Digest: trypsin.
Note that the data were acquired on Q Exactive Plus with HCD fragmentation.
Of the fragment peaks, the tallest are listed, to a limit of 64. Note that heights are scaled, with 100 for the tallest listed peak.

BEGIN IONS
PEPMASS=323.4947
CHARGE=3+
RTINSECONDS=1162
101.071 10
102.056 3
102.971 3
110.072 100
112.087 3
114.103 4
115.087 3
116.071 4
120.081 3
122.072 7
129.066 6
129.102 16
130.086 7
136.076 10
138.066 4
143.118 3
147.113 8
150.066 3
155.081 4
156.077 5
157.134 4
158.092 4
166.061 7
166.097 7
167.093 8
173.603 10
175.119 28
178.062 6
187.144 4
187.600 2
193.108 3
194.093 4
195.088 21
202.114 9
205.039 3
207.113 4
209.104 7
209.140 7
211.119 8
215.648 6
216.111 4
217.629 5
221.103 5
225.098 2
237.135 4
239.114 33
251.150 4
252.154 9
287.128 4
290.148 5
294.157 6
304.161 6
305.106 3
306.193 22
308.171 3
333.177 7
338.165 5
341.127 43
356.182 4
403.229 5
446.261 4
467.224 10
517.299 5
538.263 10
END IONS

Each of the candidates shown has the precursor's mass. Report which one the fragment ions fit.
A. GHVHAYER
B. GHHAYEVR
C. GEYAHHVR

A fits best. Matching b and y ions: 8 for A, 3 for B and 1 for C.

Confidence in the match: 99%
Peak identities:
110.07 → immonium H
175.12 → y1
195.09 → b2
136.08 → immonium Y
467.22 → y3
538.26 → y4
167.09 → a2
294.16 → b3
304.16 → y2
338.17 → y5++
216.11 → b4++
158.09 → y1-NH3
308.17 → VHA internal
112.09 → immonium R-NH3
102.06 → immonium E